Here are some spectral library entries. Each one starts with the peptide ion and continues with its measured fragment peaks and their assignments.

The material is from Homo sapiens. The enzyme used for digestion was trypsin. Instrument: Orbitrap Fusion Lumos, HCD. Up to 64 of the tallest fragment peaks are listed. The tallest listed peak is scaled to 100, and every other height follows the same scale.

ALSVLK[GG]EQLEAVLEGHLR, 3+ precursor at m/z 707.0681
157.133 27 a2
159.091 9
169.872 8
171.113 11 internal AV
178.206 70
178.226 100
185.128 17 b2
251.509 11
254.149 16 b3-H2O
267.852 11
272.160 16 b3
353.220 15 b4-H2O
451.283 9
482.286 32 y4
611.328 38 y5
724.409 55 y6
818.439 34 y13^2
823.484 22 y7
824.476 18
848.418 20
874.989 25 y14^2
876.005 13
894.511 50 y8
895.528 19
968.040 16 y16^2
968.529 23
1023.557 43 y9
1036.486 14
1177.057 12
1393.742 18 y12
Estimated confidence: secure, 99%

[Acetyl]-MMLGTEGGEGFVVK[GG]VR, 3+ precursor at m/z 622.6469
175.118 11 y1
178.210 100
178.230 32
217.136 10
267.772 9
274.188 16 y2
305.100 41 b2
397.818 11
459.134 11
516.327 27 y3
570.557 10
615.394 52 y4
714.461 50 y5
715.874 14 y13-H2O^2
725.384 18
799.138 9
861.538 13 y6
918.554 50 y7
1047.595 12 y8
1104.616 15 y9
1161.634 36 y10
Estimated confidence: secure, 99%